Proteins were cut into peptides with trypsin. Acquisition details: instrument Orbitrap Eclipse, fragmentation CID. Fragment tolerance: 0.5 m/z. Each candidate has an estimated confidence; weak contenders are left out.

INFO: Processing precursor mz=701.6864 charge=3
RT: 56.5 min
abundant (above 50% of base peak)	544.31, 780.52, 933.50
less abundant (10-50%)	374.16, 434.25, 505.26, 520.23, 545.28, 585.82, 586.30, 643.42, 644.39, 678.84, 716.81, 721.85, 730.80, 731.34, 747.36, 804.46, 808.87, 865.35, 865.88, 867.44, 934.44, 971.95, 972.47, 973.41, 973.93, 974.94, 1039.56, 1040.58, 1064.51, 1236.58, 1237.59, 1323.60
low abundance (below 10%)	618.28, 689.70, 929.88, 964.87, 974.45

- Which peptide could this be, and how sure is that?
  1) (tmtpro)-AEIEGEMGDSHVGLQAR	secure, 99%

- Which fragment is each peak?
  [(374.16, "y3"), (434.25, "y8++"), (505.26, "b2"), (520.23, "y10++"), (544.31, "y5"), (545.28, "y5 M+1"), (585.82, "y11++"), (618.28, "b3"), (643.42, "y6"), (644.39, "y6 M+1"), (678.84, "y13++"), (721.85, "b11-H2O++"), (730.80, "b11++"), (747.36, "b4"), (780.52, "y7 or b12++"), (804.46, "b5"), (808.87, "b13++"), (865.88, "b14++"), (867.44, "y8"), (929.88, "b15++"), (933.50, "b6"), (934.44, "b6 M+1"), (964.87, "b16++"), (1039.56, "y10"), (1040.58, "y10 M+1"), (1064.51, "b7"), (1236.58, "b9"), (1237.59, "b9 M+1"), (1323.60, "b10")]

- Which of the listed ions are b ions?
  b2, b3, b4, b5, b6, b7, b9, b10, b11, b13, b14, b15 and b16.

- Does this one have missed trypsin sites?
  Zero missed sites.

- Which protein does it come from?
  Protein RecA (recA, A0ABY3WGF8), residues 153 to 169.

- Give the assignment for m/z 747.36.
  You are looking at b4 at m/z 747.36, which corresponds to the first 4 residues (AEIE), charge 1+.